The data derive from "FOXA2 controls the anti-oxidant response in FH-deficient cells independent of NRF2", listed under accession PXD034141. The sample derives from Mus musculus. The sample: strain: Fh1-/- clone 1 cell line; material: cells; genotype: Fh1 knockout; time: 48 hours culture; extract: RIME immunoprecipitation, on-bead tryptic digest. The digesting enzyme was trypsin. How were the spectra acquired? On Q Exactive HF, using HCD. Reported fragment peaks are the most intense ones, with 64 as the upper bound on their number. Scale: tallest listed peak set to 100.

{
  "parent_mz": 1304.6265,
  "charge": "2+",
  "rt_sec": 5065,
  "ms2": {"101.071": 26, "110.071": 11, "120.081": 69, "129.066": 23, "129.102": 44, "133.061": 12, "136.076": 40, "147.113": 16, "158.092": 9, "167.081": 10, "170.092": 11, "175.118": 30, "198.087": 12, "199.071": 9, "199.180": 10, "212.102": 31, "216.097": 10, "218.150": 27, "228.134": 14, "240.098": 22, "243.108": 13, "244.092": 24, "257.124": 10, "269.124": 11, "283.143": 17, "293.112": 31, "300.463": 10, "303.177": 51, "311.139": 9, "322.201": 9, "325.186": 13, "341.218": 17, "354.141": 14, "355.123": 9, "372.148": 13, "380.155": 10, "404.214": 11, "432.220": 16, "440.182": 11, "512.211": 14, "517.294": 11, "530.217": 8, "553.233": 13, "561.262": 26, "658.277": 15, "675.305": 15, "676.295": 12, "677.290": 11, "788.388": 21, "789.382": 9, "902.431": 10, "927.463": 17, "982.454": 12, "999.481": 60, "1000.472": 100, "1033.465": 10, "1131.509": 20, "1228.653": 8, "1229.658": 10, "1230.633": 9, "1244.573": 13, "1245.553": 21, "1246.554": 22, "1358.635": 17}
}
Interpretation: KEQQNAFYEILNMPNLNEEQR
ID confidence: 90%
Chemical formula: C112H174N32O38S | Calculated monoisotopic mass: 2607.2388 Da | Share of listed intensity explained: 37% | Backbone bonds with an ion: 9 of 20 | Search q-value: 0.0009 | From protein: Immunoglobulin G-binding protein A (spa, P38507) | Residues: 160-180 | Observed mass: 2607.238 Da | Cleavage: one end was not made by the enzyme
Fragment ions: 175.12 is y1; 303.18 is y2; 432.22 is y3; 561.26 is y4; 675.31 is y5; 788.39 is y6; 902.43 is y7; 999.48 is y8; 1244.57 is y10; 158.09 is y1-NH3; 658.28 is y5-NH3; 982.45 is y8-NH3; 325.19 is internal-PNL; 341.22 is internal-ILN; 440.18 is internal-FYE; 101.07 is imm. Q; 120.08 is imm. F; 136.08 is imm. Y